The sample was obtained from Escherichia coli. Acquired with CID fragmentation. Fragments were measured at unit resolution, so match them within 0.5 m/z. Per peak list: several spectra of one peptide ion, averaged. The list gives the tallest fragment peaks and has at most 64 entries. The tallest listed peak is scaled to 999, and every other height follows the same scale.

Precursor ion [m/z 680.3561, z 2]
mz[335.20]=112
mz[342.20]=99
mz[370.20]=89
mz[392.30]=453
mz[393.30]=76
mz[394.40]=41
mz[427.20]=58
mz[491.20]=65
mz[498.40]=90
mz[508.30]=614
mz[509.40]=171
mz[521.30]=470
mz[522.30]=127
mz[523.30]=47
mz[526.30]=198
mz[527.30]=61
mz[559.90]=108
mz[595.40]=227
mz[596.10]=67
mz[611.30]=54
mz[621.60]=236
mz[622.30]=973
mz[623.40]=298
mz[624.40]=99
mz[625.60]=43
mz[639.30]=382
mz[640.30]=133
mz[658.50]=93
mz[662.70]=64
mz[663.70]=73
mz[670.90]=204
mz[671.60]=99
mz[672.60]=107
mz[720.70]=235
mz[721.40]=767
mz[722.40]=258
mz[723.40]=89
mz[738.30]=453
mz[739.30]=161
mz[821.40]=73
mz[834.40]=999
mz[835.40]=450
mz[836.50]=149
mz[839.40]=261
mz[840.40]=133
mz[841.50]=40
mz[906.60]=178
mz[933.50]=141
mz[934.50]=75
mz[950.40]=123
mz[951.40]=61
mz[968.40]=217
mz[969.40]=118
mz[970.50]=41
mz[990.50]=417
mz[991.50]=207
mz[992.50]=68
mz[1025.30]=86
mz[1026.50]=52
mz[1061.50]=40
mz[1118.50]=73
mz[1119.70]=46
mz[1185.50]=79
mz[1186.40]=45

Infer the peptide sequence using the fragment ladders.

From precursor m/z 680.3561 and charge 2+, the neutral mass comes to 1358.698 Da.

y ladder as read from the C-terminus, with water plus a proton (19.018) as the base:
y(n) 335.20: +316.18 = an unread stretch
y(n) 392.30: +57.10 = G
y(n) 521.30: +129.00 = E
y(n) 622.30: +101.00 = T
y(n) 721.40: +99.10 = V
y(n) 834.40: +113.00 = L/I
y(n) 933.50: +99.10 = V
y(n) 990.50: +57.00 = G
y(n) 1061.50: +71.00 = A
y(n) 1118.50: +57.00 = G
Mass difference, last y ion to MH+: 241.20 = a mass that would fit K/Q + L/I

The b series is read from the N-terminus and starts from a proton (1.007):
b(n) 370.20: +369.19 = an unread stretch
b(n) 427.20: +57.00 = G
b(n) 526.30: +99.10 = V
b(n) 639.30: +113.00 = L/I
b(n) 738.30: +99.00 = V
b(n) 839.40: +101.10 = T
b(n) 968.40: +129.00 = E
b(n) 1185.50: +217.10 = a mass that would fit C + N
From the last b ion to the whole peptide (MH+ - H2O): 156.19 = R

Given the precursor mass, the b ion at 1185.50 and the y ion at 335.20 break bonds that are 159.99 apart: a mass that would fit C + G

What the steps support is [241.20 Da]GAGVLVTEG[159.99 Da]R; they leave the rest open. Any L could be I.

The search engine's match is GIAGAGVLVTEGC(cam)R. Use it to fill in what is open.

The gap of 241.20 is GIA, calculated 241.143.
The gap of 159.99 is C(cam), calculated 160.031.
The whole peptide comes to 1358.698 Da, against 1358.698 measured.

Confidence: near certain
Matched peaks: 335.20 is y2, 392.30 is y3, 521.30 is y4, 622.30 is y5, 721.40 is y6, 834.40 is y7, 933.50 is y8, 990.50 is y9, 1061.50 is y10, 1118.50 is y11, 559.90 is y11++, 595.40 is y12++, 370.20 is b5, 427.20 is b6, 526.30 is b7, 639.30 is b8, 738.30 is b9, 839.40 is b10, 968.40 is b11, 1185.50 is b13, 508.30 is b7-H2O, 821.40 is b10-H2O, 950.40 is b11-H2O, 342.20 is a5, 611.30 is a8, 671.60 is precursor-H2O++, 393.30 is y3 iso1, 509.40 is b7-H2O iso1, 522.30 is y4 iso1, 527.30 is b7 iso1, 623.40 is y5 iso1, 640.30 is b8 iso1, 722.40 is y6 iso1, 739.30 is b9 iso1, 835.40 is y7 iso1, 840.40 is b10 iso1, 934.50 is y8 iso1, 951.40 is b11-H2O iso1, 969.40 is b11 iso1, 991.50 is y9 iso1, 1119.70 is y11 iso1, 1186.40 is b13 iso1